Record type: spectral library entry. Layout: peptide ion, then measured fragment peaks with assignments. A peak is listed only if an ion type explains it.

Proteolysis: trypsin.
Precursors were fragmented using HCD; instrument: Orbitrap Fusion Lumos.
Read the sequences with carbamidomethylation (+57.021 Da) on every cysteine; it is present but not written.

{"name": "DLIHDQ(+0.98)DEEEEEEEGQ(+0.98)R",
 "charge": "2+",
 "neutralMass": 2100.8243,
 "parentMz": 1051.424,
 "moz": [175.119,361.185,479.263,594.289,690.246,723.331,838.359,880.823,937.358,967.396,993.907,1042.414,1264.469,1508.533,1623.574,1760.647],
 "i": [15,13,26,19,13,15,22,100,33,12,27,73,20,17,36,15],
 "label": ["y1","y3","b4","b5","y11(2+)","b6","b7","y14(2+)","y15(2+)","b8","y16(2+)","parent-H2O(2+)","y10","y12","y13","y14"]}
How sure: confident

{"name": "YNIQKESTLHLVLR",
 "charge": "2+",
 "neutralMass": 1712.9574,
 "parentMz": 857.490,
 "moz": [136.076,175.119,200.140,217.082,228.135,242.151,250.119,261.088,278.114,288.204,387.272,391.199,500.357,598.363,637.416,653.387,653.883,750.500,851.548,938.581,1049.613,1067.623,1195.719,1306.758,1323.777,1436.872],
 "i": [43,27,34,8,18,11,10,12,100,10,12,19,11,7,20,6,14,13,15,53,7,71,57,10,30,7],
 "label": ["immonium Y","y1","NI-CO internal","ES internal","NI internal","IQ internal","a2","b2-NH3","b2","y2","y3","b3","y4","y10(2+)","y5","y11-H2O(2+)","y11-NH3(2+)","y6","y7","y8","y9-H2O","y9","y10","y11-NH3","y11","y12"]}
How sure: confident

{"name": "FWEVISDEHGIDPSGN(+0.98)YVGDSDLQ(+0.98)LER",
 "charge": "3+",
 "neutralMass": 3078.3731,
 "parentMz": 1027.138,
 "moz": [120.081,136.076,159.092,173.129,175.119,201.124,229.119,267.110,306.161,316.131,334.156,357.141,415.198,417.247,423.200,463.199,469.169,546.288,562.266,659.374,774.404,861.434,976.463,1033.483,1132.553,1295.617,1410.641,1428.645,1467.669,1554.696,1651.753,1766.778,1936.884],
 "i": [42,40,23,13,26,14,8,7,58,16,66,9,7,14,17,47,7,7,12,37,8,47,14,100,34,28,8,12,11,6,57,12,8],
 "label": ["immonium F","immonium Y","immonium W","IS-CO internal","y1","IS internal","EV internal","EH internal","a2","WE internal","b2","DPSG internal","WEV internal","y3","HGID internal","b3","SDEH internal","y4","b4","y5","y6","y7","y8","y9","y10","y11","y12","b12","y13","y14","y15","y16","y18"]}
How sure: confident